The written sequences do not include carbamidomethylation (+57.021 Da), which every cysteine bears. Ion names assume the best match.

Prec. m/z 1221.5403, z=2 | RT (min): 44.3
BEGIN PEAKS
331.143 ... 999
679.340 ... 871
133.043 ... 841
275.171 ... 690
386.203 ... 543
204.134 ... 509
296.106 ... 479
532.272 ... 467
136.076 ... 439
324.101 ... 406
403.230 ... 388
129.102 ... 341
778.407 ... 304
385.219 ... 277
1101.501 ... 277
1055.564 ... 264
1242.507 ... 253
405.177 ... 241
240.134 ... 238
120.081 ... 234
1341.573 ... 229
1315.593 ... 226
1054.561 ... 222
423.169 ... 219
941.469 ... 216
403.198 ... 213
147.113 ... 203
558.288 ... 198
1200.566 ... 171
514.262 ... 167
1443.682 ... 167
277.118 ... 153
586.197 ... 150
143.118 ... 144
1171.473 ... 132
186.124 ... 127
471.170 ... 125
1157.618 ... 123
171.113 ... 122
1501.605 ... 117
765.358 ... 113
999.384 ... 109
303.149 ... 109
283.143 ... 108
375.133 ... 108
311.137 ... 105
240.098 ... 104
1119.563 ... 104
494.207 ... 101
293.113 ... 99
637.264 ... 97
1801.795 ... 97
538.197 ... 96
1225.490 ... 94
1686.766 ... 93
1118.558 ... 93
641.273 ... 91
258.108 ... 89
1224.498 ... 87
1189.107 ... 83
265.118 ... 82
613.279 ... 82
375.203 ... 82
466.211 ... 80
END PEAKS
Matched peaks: 120.081: immonium F; 129.102: y1-H2O; 133.043: immonium C(cam); 136.076: immonium Y; 143.118: a2; 147.113: y1; 171.113: b2; 186.124: y2-H2O; 204.134: y2; 240.098: int. EQ-H2O; 258.108: int. EQ; 275.171: y3; 277.118: int. FE; 283.143: int. YF-CO; 296.106: int. CY-CO; 303.149: a3; 311.137: int. YF; 324.101: int. CY; 331.143: b3; 375.133: int. DVC; 385.219: y4-H2O; 386.203: y4-NH3; 403.230: y4; 405.177: int. FEQ; 423.169: int. VCY; 466.211: a4; 471.170: int. CYF; 494.207: b4; 514.262: y5-H2O; 532.272: y5; 538.197: int. DVCY; 586.197: int. CYFD; 613.279: a5; 641.273: b5; 679.340: y6; 778.407: y7; 941.469: y8; 999.384: b8; 1101.501: y9; 1200.566: y10; 1224.498: b10-H2O; 1225.490: b10-NH3; 1242.507: b10; 1315.593: y11; 1341.573: b11; 1443.682: y12; 1501.605: b12; 1686.766: y14; 1801.795: y15
Best hit: GLCYFDNEKDVCYVFEQAGK
Certainty: near certain, 99%
Modifications: only the fixed ones | Molecular formula: C108H156N26O35S2 | Theoretical neutral mass: 2441.0668 Da | Precursor error: -0.3 ppm | Explained intensity: 86% | Neutral mass: 2441.066 Da | Order taken from the database: G1-L2, N7-E8

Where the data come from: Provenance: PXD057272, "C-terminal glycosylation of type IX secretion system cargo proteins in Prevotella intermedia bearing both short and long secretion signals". Species sampled: Prevotella intermedia ATCC 25611 = DSM 20706. Sample details: strain: ATCC 25611; medium: brain-heart infusion and tryptic soy broth with hemin, vitamin K and cysteine; time: 24 h growth. The proteins underwent trypsin digestion. Data were collected on Orbitrap Fusion Lumos.